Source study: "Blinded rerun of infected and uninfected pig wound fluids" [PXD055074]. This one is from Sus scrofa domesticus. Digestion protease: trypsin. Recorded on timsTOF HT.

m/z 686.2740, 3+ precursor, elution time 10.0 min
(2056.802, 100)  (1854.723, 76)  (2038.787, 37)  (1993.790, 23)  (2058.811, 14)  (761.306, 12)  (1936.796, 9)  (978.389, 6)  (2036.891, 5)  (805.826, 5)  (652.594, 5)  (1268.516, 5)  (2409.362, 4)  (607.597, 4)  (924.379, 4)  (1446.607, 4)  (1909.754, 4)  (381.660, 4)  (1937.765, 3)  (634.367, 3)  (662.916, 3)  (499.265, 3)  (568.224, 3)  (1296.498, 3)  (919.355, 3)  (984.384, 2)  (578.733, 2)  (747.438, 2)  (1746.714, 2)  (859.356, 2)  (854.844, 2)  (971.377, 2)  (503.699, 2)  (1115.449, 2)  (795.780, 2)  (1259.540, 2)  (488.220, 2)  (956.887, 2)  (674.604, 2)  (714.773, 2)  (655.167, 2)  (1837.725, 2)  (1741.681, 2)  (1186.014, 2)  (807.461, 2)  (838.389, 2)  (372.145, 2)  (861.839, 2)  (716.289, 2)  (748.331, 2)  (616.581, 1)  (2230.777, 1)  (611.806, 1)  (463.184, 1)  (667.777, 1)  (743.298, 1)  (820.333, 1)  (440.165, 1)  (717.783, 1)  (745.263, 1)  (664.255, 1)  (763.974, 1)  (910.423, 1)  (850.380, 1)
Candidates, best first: {"TTDEYNGHNTYPSHEYE": 0.99}
Modifications: none
Elemental formula: C88H117N23O35
Mass error: -3.9 ppm
Cleavages seen: 9 of 16
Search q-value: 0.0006
Protein: Flavin reductase (NADPH) (BLVRB, A0A4X1SPS1)
Location: 190-206
Protein's organism: Sus scrofa
Observed mass: 2055.800 Da
Specificity: one end was not made by the enzyme
Residues the ladder does not order: D3-E4, Y5-T10, S13-H14
Peak labels:
440.165 → y3+
652.594 → y16+++
664.255 → y5+
743.298 → y6-H2O+
761.306 → y6+
805.826 → y13++
861.839 → y14-NH3++
919.355 → y15-NH3++
924.379 → y7+
978.389 → y16++
1115.449 → b10-H2O+
1268.516 → a11+
1296.498 → b11+
1746.714 → b15+
1837.725 → y15-NH3+
1854.723 → y15+
1909.754 → b16+
1937.765 → y16-H2O+
2056.802 → prec+